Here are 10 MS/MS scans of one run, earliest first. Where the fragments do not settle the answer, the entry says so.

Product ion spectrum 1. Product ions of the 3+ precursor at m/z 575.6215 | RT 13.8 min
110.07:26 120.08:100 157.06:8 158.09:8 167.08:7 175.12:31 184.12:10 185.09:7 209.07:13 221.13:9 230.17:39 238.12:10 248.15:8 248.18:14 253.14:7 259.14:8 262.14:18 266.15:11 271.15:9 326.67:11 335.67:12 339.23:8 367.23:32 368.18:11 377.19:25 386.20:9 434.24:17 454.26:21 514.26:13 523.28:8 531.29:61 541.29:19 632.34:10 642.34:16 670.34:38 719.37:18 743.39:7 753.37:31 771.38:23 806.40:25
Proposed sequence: [+229.1629]-HSSETFSSTPSATR via the M+1 peak
ID confidence: high, 99%
PTMs: a TMT 6/10/11-plex tag on the N-terminus | Bond coverage: 11 of 13
Labelled peaks: 110.07 imm H, 120.08 imm F, 158.09 y1-NH3, 167.08 int. PS-H2O, 175.12 y1, 184.12 b1^2, 185.09 int. PS, 230.17 tag ion, 259.14 y2-NH3, 262.14 b3-H2O^2, 266.15 y5^2, 271.15 b3^2, 326.67 b4-H2O^2, 335.67 b4^2, 339.23 a1, 367.23 b1, 377.19 b5-H2O^2, 386.20 b5^2, 434.24 y4, 454.26 b2, 514.26 y5-NH3, 523.28 b3-H2O, 531.29 y5, 541.29 b3, 632.34 y6, 642.34 a4, 670.34 b4, 719.37 y7, 743.39 a5, 753.37 b5-H2O, 771.38 b5, 806.40 y8

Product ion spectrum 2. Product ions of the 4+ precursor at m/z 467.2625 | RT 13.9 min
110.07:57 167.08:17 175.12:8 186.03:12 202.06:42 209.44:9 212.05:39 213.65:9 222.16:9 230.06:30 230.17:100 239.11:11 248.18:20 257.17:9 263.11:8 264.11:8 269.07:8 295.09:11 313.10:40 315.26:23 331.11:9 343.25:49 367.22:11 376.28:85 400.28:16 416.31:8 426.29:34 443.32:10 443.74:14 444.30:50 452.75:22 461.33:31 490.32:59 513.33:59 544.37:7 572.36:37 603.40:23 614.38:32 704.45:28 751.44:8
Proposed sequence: [+229.1629]-LTQTSGQS[-18.0106]THTHK[+229.1629]
ID confidence: very low, 35%
Could also be: [+229.1629]-LTQTS[-18.0106]GQSTHTHK[+229.1629], very low, 35%; [+229.1629]-LTQTSGQST[-18.0106]HTHK[+229.1629], very low, 10%; [+229.1629]-LTQT[-18.0106]SGQSTHTHK[+229.1629], very low, 10%
The doubt is over which residue is modified.
Labelled peaks for the first candidate: 110.07 imm H, 230.17 tag ion, 239.11 int. TH, 257.17 y2^2, 315.26 a1, 343.25 b1, 367.22 y4-H2O^2, 376.28 y1, 416.31 a2, 426.29 b2-H2O, 444.30 b2, 452.75 y6-NH3^2, 513.33 y2, 544.37 a3, 572.36 b3, 614.38 y3, 751.44 y4

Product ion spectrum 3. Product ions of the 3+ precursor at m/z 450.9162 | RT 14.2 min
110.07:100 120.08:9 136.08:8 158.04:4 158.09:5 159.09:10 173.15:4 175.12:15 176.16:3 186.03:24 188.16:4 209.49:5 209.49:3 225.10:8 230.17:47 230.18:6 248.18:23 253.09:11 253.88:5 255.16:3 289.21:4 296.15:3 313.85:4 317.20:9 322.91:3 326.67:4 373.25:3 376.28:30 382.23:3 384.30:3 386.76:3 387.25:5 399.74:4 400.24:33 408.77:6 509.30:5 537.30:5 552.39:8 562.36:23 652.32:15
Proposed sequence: [+229.1629]-ST[-18.0106]HDHWK[+229.1629]
ID confidence: medium, 80%
Could also be: [+229.1629]-S[-18.0106]THDHWK[+229.1629], very low, 5%
The doubt is over which residue is modified.
Labelled peaks for the first candidate: 110.07 imm H, 159.09 imm W, 225.10 int. HD-CO, 230.17 tag ion, 253.09 int. HD, 289.21 a1, 317.20 b1, 326.67 b4^2, 376.28 y1, 382.23 b2-H2O, 400.24 b2, 509.30 a3, 537.30 b3, 562.36 y2, 652.32 b4

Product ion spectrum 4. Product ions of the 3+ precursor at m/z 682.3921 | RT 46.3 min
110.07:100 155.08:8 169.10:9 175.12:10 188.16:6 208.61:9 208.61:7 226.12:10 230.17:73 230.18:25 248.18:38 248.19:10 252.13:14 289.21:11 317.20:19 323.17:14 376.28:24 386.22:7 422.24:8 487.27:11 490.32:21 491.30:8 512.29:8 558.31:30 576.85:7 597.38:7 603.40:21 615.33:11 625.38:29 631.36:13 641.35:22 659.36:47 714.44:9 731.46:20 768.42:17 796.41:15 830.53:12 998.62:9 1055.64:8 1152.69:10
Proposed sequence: [+229.1629]-SS[-18.0106]TATHPPGPAVQLNK[+229.1629]
ID confidence: medium, 70%
Could also be: [+229.1629]-SST[-18.0106]ATHPPGPAVQLNK[+229.1629], very low, 15%
The doubt is over which residue is modified.
Labelled peaks for the first candidate: 110.07 imm H, 155.08 int. PG, 169.10 int. PA, 226.12 int. GPA, 230.17 tag ion, 252.13 int. PPG, 289.21 a1, 317.20 b1, 323.17 int. PGPA, 376.28 y1, 386.22 b2, 422.24 int. PGPAV, 487.27 b3, 490.32 y2, 491.30 y7-NH3^2, 558.31 b4, 576.85 y9^2, 603.40 y3, 625.38 y10^2, 631.36 a5, 641.35 b5-H2O, 659.36 b5, 714.44 y4-NH3, 731.46 y4, 768.42 a6, 796.41 b6, 830.53 y5, 998.62 y7, 1055.64 y8, 1152.69 y9

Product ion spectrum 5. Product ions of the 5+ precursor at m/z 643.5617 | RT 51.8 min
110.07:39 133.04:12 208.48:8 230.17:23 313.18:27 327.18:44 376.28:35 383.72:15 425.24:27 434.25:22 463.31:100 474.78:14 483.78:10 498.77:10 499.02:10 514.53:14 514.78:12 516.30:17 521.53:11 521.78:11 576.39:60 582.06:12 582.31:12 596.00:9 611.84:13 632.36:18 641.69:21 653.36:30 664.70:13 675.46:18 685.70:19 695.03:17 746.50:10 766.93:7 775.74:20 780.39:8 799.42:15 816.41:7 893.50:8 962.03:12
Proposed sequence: [+229.1629]-QGTHITVVSHSRPVGHC[+57.0215]LEAAAVLSK[+229.1629] via the M+1 peak
ID confidence: high, 99%
PTMs: a TMT 6/10/11-plex tag on the N-terminus, carbamidomethylation on C17 and a TMT 6/10/11-plex tag on K26 | Bond coverage: 16 of 25
Labelled peaks: 110.07 imm H, 133.04 imm C(cam), 230.17 tag ion, 313.18 int. AAAV, 327.18 b4^2, 376.28 y1, 383.72 b5^2, 425.24 b6-H2O^2, 434.25 b6^2, 463.31 y2, 474.78 b7-H2O^2, 483.78 b7^2, 516.30 b3, 576.39 y3, 596.00 b15^3, 641.69 b16^3, 653.36 b4, 675.46 y4, 695.03 b17^3, 746.50 y5, 766.93 b12^2, 775.74 b19^3, 799.42 b20^3, 893.50 b15^2, 962.03 b16^2

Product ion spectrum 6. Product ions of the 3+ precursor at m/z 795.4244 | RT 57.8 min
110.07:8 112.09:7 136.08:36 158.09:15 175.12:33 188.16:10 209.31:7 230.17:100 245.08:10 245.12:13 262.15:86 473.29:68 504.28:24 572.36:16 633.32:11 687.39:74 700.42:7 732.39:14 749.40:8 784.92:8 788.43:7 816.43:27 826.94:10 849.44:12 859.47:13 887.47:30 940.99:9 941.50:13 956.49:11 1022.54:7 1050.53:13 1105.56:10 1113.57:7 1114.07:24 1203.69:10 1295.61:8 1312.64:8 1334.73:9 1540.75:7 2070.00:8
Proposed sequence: K[+229.1629]DVDEAYMNK[+229.1629]VELESR
ID confidence: fairly high, 85%
Could also be: [+229.1629]-KDVDEAYMNK[+229.1629]VELESR, very low, 15%
The doubt is over which residue is modified.
PTMs: a TMT 6/10/11-plex tag on K1 and a TMT 6/10/11-plex tag on K10 | Error: +2.3 ppm | Bond coverage: 13 of 15
Labelled peaks for the first candidate: 112.09 imm R-NH3, 136.08 imm Y, 158.09 y1-NH3, 175.12 y1, 230.17 tag ion, 245.08 int. DE, 245.12 y2-NH3, 262.15 y2, 473.29 b2, 504.28 y4, 572.36 b3, 633.32 y5, 687.39 b4, 700.42 int. NK[+229.1629]VE, 732.39 y6, 749.40 y10^2, 784.92 y11^2, 788.43 a5, 816.43 b5, 826.94 b10^2, 849.44 y12^2, 859.47 a6, 887.47 b6, 940.99 b12^2, 941.50 b12^2 iso1, 956.49 y14^2, 1022.54 a7, 1050.53 b7, 1203.69 y8, 1295.61 b9, 1334.73 y9

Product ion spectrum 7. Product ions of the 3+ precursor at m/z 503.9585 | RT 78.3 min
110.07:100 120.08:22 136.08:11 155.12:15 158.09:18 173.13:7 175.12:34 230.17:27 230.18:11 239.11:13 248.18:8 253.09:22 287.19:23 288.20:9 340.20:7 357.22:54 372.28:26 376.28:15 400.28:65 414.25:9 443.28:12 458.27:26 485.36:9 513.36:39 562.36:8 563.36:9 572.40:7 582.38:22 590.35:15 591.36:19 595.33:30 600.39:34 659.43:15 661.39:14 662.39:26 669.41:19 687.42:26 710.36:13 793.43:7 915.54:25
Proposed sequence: [+229.1629]-GLLSSLDHTS[-18.0106]IR
ID confidence: fairly high, 90%
PTMs: a TMT 6/10/11-plex tag on the N-terminus and dehydration on S10 | Error: +1.5 ppm | Bond coverage: 11 of 11
Labelled peaks: 110.07 imm H, 158.09 y1-NH3, 175.12 y1, 230.17 tag ion, 239.11 int. HT, 253.09 int. DH, 287.19 b1, 288.20 y2, 340.20 y3-NH3, 357.22 y3, 372.28 a2, 400.28 b2, 458.27 y4, 485.36 a3, 513.36 b3, 572.40 a4, 582.38 b4-H2O, 595.33 y5, 600.39 b4, 659.43 a5, 669.41 b5-H2O, 687.42 b5, 710.36 y6, 915.54 b7

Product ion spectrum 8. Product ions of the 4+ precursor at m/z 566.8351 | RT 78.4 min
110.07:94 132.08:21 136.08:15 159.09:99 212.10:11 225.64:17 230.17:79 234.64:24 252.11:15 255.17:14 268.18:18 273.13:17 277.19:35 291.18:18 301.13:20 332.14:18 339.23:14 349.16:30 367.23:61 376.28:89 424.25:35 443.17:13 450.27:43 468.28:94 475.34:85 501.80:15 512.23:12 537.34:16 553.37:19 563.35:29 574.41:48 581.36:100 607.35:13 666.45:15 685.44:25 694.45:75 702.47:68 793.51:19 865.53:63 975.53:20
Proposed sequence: [+229.1629]-HTLLVWAPNHYQVVK[+229.1629] via the M+1 peak
ID confidence: high, 99%
PTMs: a TMT 6/10/11-plex tag on the N-terminus and a TMT 6/10/11-plex tag on K15 | Bond coverage: 12 of 14
Labelled peaks: 110.07 imm H, 136.08 imm Y, 159.09 imm W, 212.10 int. PN, 225.64 b2-H2O^2, 230.17 tag ion, 234.64 b2^2, 252.11 int. NH, 273.13 int. HY-CO, 291.18 b3^2, 301.13 int. HY, 339.23 a1, 349.16 int. PNH, 367.23 b1, 376.28 y1, 450.27 b2-H2O, 468.28 b2, 475.34 y2, 501.80 y6^2, 512.23 int. PNHY, 553.37 a3, 563.35 b3-H2O, 574.41 y3, 581.36 b3, 607.35 y8^2, 666.45 a4, 685.44 y4-NH3, 694.45 b4, 702.47 y4, 793.51 b5, 865.53 y5

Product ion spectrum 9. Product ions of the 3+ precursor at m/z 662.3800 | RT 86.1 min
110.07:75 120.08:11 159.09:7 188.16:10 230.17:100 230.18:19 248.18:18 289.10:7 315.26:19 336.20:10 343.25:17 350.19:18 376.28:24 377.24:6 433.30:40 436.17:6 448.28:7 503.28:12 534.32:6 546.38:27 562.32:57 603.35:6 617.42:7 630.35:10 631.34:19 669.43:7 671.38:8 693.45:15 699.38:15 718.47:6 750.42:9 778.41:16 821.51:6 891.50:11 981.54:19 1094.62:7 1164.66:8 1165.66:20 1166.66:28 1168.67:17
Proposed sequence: [+229.1629]-FANHVS[-18.0106]GTLETALGK[+229.1629]
ID confidence: medium, 65%
Could also be: [+229.1629]-FANHVSGT[-18.0106]LETALGK[+229.1629], very low, 20%
The doubt is over which residue is modified.
Labelled peaks for the first candidate: 110.07 imm H, 120.08 imm F, 230.17 tag ion, 350.19 b4^2, 376.28 y1, 377.24 b1, 433.30 y2, 448.28 b2, 534.32 a3, 546.38 y3, 562.32 b3, 617.42 y4, 671.38 a4, 699.38 b4, 718.47 y5

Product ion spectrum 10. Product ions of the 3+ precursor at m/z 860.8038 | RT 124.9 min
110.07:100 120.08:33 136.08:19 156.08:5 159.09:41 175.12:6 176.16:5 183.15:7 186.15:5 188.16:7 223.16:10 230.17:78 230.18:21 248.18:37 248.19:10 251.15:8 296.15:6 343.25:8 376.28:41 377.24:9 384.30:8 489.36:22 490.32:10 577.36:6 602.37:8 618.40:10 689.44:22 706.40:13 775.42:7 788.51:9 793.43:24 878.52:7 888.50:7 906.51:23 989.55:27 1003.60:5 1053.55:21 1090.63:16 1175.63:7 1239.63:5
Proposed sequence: [+229.1629]-FLSESLM[+15.9949]WHISSQVAELK[+229.1629] via the M+1 peak
ID confidence: high, 99%
PTMs: a TMT 6/10/11-plex tag on the N-terminus, oxidation on M7 and a TMT 6/10/11-plex tag on K18 | Bond coverage: 15 of 17
Labelled peaks: 110.07 imm H, 120.08 imm F, 159.09 imm W, 223.16 int. HI-CO, 230.17 tag ion, 251.15 int. HI, 376.28 y1, 377.24 b1, 489.36 y2, 490.32 b2, 577.36 b3, 618.40 y3, 689.44 y4, 706.40 b4, 775.42 b5-H2O, 788.51 y5, 793.43 b5, 878.52 a6, 888.50 b6-H2O, 906.51 b6, 989.55 b7-CH4SO, 1003.60 y7, 1053.55 b7, 1090.63 y8, 1175.63 b8-CH4SO, 1239.63 b8

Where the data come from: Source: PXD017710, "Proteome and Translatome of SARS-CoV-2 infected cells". The sample material stems from Homo sapiens. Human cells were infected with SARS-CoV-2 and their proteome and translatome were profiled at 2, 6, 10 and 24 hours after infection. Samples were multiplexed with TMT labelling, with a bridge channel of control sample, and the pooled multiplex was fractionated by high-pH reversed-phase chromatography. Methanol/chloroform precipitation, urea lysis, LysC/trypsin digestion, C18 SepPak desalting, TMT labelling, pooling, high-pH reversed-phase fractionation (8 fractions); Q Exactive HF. The sample: run type: fraction series; material: cells; fraction: 8. Digestion of the proteins employed trypsin. Peptides were fragmented with HCD and the spectra were recorded on Q Exactive HF.